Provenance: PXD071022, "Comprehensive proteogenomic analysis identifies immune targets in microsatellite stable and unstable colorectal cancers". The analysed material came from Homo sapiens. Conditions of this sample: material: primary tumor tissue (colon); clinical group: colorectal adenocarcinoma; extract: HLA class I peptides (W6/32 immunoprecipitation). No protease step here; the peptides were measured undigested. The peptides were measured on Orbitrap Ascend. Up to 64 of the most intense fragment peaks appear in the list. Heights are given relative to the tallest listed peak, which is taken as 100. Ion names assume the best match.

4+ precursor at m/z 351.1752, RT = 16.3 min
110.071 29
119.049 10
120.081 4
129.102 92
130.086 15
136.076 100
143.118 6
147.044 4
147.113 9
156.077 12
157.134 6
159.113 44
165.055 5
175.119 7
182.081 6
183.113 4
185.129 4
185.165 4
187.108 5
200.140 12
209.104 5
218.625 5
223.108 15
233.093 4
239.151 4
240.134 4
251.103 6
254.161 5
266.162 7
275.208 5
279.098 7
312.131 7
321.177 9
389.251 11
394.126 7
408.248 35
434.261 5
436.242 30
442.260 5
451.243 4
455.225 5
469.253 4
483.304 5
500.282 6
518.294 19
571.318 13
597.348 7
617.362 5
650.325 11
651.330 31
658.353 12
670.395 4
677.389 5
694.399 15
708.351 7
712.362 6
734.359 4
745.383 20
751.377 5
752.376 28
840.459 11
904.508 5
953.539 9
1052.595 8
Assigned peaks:
ion	m/z
y1+	147.113
y2+	275.208
y4+	483.304
y5+	597.348
y6+	694.399
b2+	187.108
y1-H2O+	129.102
y1-NH3+	130.086
a2+	159.113
int YDD	394.126
int NAHK	451.243
immonium H	110.071
immonium Y	136.076
Assignment: SVYDDQPNAHKK
Probability correct: 99%
Competing matches: none
Mods: none; Formula: C60H92N18O21; Calculated monoisotopic mass: 1400.6684 Da; Protein: Exocyst complex component 6 (EXOC6, Q8TAG9); Residues: 35-46; Observed mass: 1400.672 Da; Order taken from the database: S1-V2, Y3-Q6, A9-H10
Likely co-fragmented peptide: GSYSSHISSK (3+, m/z 351.51): y3+ 321.177, y4+ 434.261, y5+ 571.318, y6+ 658.353, y7+ 745.383